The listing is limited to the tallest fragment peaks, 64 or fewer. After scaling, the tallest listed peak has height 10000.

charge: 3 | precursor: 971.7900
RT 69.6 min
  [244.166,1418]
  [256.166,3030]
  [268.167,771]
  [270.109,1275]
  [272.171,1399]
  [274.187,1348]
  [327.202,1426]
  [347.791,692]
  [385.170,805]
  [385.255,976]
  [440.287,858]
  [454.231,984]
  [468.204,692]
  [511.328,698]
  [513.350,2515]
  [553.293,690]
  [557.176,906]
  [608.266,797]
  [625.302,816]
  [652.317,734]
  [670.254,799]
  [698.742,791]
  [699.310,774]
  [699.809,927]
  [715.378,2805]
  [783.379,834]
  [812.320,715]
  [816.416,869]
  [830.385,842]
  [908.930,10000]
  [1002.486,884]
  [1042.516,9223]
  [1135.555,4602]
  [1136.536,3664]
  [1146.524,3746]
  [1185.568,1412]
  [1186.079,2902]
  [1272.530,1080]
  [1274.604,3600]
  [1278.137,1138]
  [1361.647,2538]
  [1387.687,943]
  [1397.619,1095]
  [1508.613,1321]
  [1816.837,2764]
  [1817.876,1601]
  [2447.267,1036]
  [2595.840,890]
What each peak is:
268.167: int PGI
270.109: b3-H2O
272.171: y2
385.170: int PTGE
385.255: y3
513.350: y4
625.302: b7-H2O
908.930: y18^2+
1042.516: y21^2+
1135.555: y23^2+
1361.647: y13
1816.837: y18
Match: GTEAGQVGEPGIPTGEAGPSC[+57.0215]SSASDKLPR as its M+1 isotope
Match probability: 40%
Lower-ranked matches: GTEAGQ[+0.9840]VGEPGIPTGEAGPSC[+57.0215]SSASDKLPR [20%]; anything else [40%]
Either deamidation, or the instrument picked a heavier isotope.
Precursor neutral mass: 2912.348 Da (M+1 peak)

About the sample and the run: Sample: Homo sapiens. Digestion protease: trypsin. MS/MS fragmentation: HCD.